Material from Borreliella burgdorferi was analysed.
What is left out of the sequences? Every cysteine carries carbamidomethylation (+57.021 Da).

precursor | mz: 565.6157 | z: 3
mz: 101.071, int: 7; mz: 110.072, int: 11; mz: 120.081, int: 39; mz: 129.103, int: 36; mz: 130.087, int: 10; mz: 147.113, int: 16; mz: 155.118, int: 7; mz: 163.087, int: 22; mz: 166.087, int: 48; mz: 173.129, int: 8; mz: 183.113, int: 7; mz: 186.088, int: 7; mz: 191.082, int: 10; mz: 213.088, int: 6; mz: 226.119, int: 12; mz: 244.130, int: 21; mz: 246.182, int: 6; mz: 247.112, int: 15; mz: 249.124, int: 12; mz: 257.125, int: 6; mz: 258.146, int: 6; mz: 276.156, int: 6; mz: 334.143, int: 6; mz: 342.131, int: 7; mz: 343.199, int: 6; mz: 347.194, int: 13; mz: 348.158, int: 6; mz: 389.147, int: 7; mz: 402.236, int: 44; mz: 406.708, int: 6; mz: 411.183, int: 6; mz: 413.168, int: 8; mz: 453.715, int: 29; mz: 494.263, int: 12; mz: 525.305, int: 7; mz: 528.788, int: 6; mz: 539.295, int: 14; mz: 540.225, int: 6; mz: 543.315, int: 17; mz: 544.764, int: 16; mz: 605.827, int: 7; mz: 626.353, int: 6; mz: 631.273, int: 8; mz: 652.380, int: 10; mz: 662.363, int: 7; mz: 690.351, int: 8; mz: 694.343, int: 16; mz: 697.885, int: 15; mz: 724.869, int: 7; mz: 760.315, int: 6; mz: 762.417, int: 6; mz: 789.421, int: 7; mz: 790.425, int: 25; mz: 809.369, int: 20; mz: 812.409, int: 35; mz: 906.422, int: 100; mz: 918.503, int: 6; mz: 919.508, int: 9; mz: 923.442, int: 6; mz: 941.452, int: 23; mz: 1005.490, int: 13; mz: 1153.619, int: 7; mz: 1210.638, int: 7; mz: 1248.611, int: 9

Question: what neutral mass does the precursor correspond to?
By the relation M = (m/z − 1.00728) × 3, M is 1693.825 Da.

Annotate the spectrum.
{"y1": 147.113, "y2": 276.156, "y3": 347.194, "y4": 494.263, "y6": 694.343, "y7": 809.369, "y8": 906.422, "y8^2": 453.715, "y9": 1005.490, "y11": 1248.611, "y13^2": 724.869, "b2": 247.112, "b3": 334.143, "b6": 690.351, "b7": 789.421, "y1-18": 129.103, "y1-17": 130.087, "y2-18": 258.146, "b2-64": 183.113, "b6-64": 626.353, "a6": 662.363, "int(PDE)": 342.131, "int(DKV)": 343.199, "int(M(+15.99)SI)": 348.158, "int(PDEA)": 413.168, "int(PDEAFA)": 631.273, "imm(F)": 120.081}

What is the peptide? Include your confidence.
1. VM(+15.99)SIDKVPDEAFAEK (0.99)

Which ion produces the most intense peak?
At m/z 906.422: y8, corresponding to the last 8 residues (PDEAFAEK), charge 1+.

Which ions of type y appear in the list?
y1, y2, y3, y4, y6, y7, y8, y9, y11 and y13.

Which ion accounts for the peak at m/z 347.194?
It is y3 at m/z 347.194: the last 3 residues (AEK), charge 1+.